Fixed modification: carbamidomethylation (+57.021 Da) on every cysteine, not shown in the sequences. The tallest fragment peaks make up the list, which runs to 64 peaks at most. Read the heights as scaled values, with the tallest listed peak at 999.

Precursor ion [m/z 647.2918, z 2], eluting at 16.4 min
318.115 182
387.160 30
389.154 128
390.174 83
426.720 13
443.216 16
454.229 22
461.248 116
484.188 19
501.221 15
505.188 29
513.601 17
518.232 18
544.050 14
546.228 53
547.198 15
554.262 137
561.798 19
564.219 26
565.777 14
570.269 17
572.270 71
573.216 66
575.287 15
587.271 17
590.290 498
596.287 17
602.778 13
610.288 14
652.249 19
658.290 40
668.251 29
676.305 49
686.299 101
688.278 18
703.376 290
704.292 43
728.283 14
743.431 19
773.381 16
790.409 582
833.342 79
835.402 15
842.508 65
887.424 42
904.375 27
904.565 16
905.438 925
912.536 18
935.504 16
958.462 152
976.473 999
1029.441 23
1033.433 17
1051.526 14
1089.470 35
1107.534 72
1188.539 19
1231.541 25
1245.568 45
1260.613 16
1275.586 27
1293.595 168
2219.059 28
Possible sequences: {"DAMADSLEAQSR": "99%"}
PTMs: none
Intensity explained: 73%
Backbone bonds with an ion: 8 of 11
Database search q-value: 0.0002
Neutral mass: 1292.569 Da
Marked peaks: y9 (976.47), y8 (905.44), y7 (790.41), y5 (590.29), y6 (703.38), b3 (318.12), y9-H2O (958.46), y10^2 (554.26), b4 (389.15), y4 (461.25), b8 (833.34), b7 (704.29), y8-H2O (887.42), b9 (904.38), y7-NH3 (773.38)

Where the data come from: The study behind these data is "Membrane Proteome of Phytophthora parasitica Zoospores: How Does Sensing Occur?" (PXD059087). The sample was prepared from Phytophthora nicotianae. Recorded for this sample: material: zoospore flagella membrane fraction; time: zoospore stage; medium: V8 liquid medium, then 2% water agar for 7 days, zoospores released in water; extract: membrane-enriched (Mem-PER), SDS-PAGE gel band in-gel tryptic digest. Enzymatic digestion was performed using trypsin. Tandem mass spectra were obtained on timsTOF Pro.